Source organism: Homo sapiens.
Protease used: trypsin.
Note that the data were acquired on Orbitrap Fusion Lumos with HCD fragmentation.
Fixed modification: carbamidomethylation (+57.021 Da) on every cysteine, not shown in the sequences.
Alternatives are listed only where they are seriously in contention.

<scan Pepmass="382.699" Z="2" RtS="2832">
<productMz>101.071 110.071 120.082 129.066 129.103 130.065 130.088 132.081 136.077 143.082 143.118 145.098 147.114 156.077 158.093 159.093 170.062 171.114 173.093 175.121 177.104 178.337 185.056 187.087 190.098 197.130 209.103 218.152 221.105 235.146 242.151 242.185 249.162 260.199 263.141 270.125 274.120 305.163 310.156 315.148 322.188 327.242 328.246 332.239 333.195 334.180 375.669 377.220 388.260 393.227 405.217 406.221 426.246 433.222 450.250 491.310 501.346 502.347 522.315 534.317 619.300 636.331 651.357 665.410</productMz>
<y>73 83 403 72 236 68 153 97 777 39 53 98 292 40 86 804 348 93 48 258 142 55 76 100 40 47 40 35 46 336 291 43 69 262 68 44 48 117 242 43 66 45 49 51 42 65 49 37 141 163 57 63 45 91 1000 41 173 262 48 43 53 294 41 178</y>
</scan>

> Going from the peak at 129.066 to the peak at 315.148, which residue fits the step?
The distance between the peaks is 186.082, which fits the residue mass of tryptophan (W), 186.079.

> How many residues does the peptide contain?
Number of residues: 7.

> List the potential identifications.
GAWGAFR (0.98)

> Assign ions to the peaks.
175.121 y1, 322.188 y2, 393.227 y3, 450.250 y4, 636.331 y5, 129.066 b2, 315.148 b3, 158.093 y1-NH3, 305.163 y2-NH3, 433.222 y4-NH3, 619.300 y5-NH3, 310.156 y5-NH3++, 101.071 a2, 120.082 Imm-F, 159.093 Imm-W